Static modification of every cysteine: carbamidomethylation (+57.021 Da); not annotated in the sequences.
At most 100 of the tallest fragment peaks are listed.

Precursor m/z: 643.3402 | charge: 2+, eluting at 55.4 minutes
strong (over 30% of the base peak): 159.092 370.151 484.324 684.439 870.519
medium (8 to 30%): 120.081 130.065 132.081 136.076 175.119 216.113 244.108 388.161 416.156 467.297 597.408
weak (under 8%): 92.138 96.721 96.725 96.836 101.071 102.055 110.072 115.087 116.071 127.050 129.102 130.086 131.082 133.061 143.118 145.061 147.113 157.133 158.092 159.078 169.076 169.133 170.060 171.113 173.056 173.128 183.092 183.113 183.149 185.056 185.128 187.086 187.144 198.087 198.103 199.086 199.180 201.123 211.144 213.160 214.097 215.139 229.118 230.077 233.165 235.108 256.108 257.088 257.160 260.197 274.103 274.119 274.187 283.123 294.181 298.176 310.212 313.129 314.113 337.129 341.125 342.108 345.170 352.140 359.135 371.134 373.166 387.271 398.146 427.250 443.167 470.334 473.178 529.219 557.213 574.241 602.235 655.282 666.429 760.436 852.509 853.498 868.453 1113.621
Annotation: 159.092 is imm. W, 870.519 is y7, 684.439 is y6, 484.324 is y4, 388.161 is a4, 175.119 is y1, 216.113 is int. GW-CO, 597.408 is y5, 244.108 is int. GW, 416.156 is b4, 467.297 is y4-NH3, 173.056 is b2, 398.146 is b4-H2O, 183.149 is int. LP-CO, 211.144 is int. LP, 230.077 is b3, 257.160 is y2-NH3, 574.241 is a5, 274.187 is y2, 201.123 is int. SL, 145.061 is a2, 852.509 is y7-H2O, 310.212 is int. PIV, 359.135 is int. DGW, 853.498 is y7-NH3, 345.170 is int. WW-CO, 173.128 is int. SL-CO, 158.092 is y1-NH3, 387.271 is y3, 256.108 is int. WS-H2O, 298.176 is int. SLP, 602.235 is b5, 274.119 is int. WS, 213.160 is int. IV, 1113.621 is y9, 666.429 is y6-H2O, 183.113 is int. SL-H2O, 427.250 is y7-NH3(2+), 373.166 is int. WW
Plausible peptides:
1. GDGWWSLPIVR	confident, 99%
Modifications: none
Chemical formula: C61H88N16O15
Calculated mass: 1284.6615 Da
Mass error: +3.4 ppm
Matched intensity: 70%
Backbone bonds with an ion: 9 of 10
Organism: Coprothermobacter proteolyticus
Stretches of unproven order: G1-D2

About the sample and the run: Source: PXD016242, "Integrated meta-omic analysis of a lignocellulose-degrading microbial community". Cleavage enzyme: trypsin. Fragmentation: HCD; instrument: Q Exactive.